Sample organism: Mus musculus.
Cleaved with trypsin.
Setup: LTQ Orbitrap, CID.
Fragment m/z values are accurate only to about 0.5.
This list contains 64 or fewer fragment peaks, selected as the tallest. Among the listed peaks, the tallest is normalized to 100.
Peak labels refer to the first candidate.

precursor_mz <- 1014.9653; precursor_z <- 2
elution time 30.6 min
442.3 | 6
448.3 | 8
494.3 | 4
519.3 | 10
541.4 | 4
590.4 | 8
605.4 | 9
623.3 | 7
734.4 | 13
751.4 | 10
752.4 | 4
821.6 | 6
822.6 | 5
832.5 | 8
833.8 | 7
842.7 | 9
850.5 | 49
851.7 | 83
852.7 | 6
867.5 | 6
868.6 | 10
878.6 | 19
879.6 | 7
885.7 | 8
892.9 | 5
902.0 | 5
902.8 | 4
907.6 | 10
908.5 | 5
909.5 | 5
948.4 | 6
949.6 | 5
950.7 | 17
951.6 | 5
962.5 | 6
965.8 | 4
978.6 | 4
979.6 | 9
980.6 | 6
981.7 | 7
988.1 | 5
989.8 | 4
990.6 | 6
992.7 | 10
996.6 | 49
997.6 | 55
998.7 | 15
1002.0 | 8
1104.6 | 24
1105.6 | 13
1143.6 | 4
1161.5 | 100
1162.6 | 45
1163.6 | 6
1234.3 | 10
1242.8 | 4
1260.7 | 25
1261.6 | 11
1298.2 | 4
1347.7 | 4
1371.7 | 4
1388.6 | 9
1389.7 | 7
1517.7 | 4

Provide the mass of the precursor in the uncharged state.
2027.916 Da, i.e. (m/z − 1.00728) × 2.

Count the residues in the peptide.
The peptide has 21 residues.

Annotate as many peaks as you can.
y(4) 448.3
y(5) 519.3
y(6) 590.4
y(8) 734.4
y(9) 821.6
y(10) 878.6
y(12) 1104.6
y(13) 1161.5
y(14) 1260.7
y(15) 1388.6
y(16) 1517.7
y(18)++ 851.7
y(19)++ 902.0
y(20)++ 950.7
b(8) 868.6
y(11)-NH3 990.6
y(13)-H2O 1143.6
y(14)-H2O 1242.8
y(15)-NH3 1371.7
b(5)-H2O 494.3
b(6)-H2O 623.3
b(7)-H2O 751.4
b(8)-H2O 850.5
b(9)-H2O 907.6
y(10) 13C 879.6
y(12) 13C 1105.6
y(13) 13C 1162.6
y(14) 13C 1261.6
y(15) 13C 1389.7

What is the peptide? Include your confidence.
EPTPSEQVGPEGSGSAAGESR
Match confidence: secure, 99%

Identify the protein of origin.
UBX domain-containing protein 1 (Ubxn1, Q922Y1), residues 63 to 83.

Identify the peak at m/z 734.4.
m/z 734.4 is assigned as y(8), that is, the last 8 residues (GSAAGESR), charge 1+.